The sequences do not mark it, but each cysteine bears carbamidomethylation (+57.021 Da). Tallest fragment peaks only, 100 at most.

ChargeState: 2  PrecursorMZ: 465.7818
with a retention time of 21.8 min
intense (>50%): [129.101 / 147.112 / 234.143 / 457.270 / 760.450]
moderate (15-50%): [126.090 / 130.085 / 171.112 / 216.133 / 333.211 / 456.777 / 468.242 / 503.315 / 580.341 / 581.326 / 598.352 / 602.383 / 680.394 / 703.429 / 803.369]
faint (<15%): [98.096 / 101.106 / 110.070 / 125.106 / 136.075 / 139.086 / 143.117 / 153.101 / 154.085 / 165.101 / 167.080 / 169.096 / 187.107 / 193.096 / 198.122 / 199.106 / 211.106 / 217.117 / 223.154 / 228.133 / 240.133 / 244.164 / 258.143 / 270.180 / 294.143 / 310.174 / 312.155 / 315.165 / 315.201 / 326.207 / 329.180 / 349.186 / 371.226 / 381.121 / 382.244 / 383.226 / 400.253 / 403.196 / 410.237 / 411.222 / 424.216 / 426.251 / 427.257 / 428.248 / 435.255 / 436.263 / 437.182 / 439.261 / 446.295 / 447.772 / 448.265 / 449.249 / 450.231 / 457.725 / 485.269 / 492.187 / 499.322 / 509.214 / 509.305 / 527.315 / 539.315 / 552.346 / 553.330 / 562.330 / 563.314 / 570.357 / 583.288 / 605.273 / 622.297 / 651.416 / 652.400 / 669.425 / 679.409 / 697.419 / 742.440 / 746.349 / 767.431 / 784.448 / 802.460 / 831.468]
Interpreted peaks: y(1) 147.112, y(2) 234.143, y(3) 333.211, y(4) 446.295, y(5) 503.315, y(6) 602.383, y(7) 703.429, y(8) 760.450, b(1) 171.112, b(2) 228.133, b(3) 329.180, b(4) 428.248, b(5) 485.269, b(6) 598.352, b(7) 697.419, b(8) 784.448, y(1)-H2O 129.101, y(1)-NH3 130.085, y(2)-H2O 216.133, y(2)-NH3 217.117, y(3)-H2O 315.201, y(8)-H2O 742.440, b(2)-NH3 211.106, b(3)-NH3 312.155, b(4)-H2O 410.237, b(4)-NH3 411.222, b(5)-NH3 468.242, b(6)-H2O 580.341, b(6)-NH3 581.326, b(7)-H2O 679.409, b(7)-NH3 680.394, b(8)-NH3 767.431, a(1) 143.117, a(4) 400.253, a(6) 570.357, a(7) 669.425, precursor-H2O++ 456.777, precursor-NH3++ 457.270, internal-VS-H2O 169.096, internal-VS 187.107, internal-GTV-H2O 240.133, internal-GTV 258.143, internal-VGI 270.180, internal-GTVG 315.165, internal-TVGI 371.226, K immonium 101.106
Candidate: (+42.01)-KGTVGIVSK (probable, 90%)
Formula: C41H75N11O13 | Calculated mass: 929.5546 Da | Precursor error: -5.9 ppm | Explained intensity: 75% | Bonds covered: 8 of 8 | Taxon: Flavobacterium johnsoniae

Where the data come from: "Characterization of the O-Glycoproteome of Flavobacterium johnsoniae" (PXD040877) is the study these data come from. The sample was taken from Flavobacterium johnsoniae UW101. The sample: strain: UW101; material: soluble fraction; extract: SDS-PAGE gel bands, trypsin digest. Protease: trypsin. Data acquired on Orbitrap Fusion Lumos.